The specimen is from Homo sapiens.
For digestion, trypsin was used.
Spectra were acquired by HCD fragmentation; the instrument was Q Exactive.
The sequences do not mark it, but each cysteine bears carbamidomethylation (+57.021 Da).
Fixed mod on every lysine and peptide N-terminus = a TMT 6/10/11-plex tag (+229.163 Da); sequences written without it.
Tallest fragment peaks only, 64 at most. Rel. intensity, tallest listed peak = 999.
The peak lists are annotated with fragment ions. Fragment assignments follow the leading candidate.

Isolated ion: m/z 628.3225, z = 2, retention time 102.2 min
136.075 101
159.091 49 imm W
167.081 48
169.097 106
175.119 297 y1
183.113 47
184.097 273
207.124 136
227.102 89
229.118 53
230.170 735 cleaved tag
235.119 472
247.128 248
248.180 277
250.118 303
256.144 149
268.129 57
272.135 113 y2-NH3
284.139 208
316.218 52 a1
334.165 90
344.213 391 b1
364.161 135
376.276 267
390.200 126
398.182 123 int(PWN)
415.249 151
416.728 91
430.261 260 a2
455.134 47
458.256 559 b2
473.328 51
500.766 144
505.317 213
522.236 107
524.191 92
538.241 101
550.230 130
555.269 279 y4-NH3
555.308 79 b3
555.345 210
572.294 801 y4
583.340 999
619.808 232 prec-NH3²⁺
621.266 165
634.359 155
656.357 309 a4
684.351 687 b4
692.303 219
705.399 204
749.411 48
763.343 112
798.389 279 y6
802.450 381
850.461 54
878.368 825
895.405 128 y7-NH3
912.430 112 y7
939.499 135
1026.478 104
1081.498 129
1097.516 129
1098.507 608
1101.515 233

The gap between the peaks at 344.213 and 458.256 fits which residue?
The spacing comes out at 114.043. That corresponds to asparagine (N), residue mass 114.043.

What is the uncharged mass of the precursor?
1254.630 Da. Working: subtract the proton mass 1.00728 from the m/z, then multiply by 2.

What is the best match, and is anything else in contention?
NNPEPWNR (good)

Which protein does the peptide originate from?
NADH dehydrogenase [ubiquinone] 1 alpha subcomplex subunit 4-like 2 (NDUFA4L2, Q9NRX3), residues 54 to 61.

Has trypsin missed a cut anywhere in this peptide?
No, none.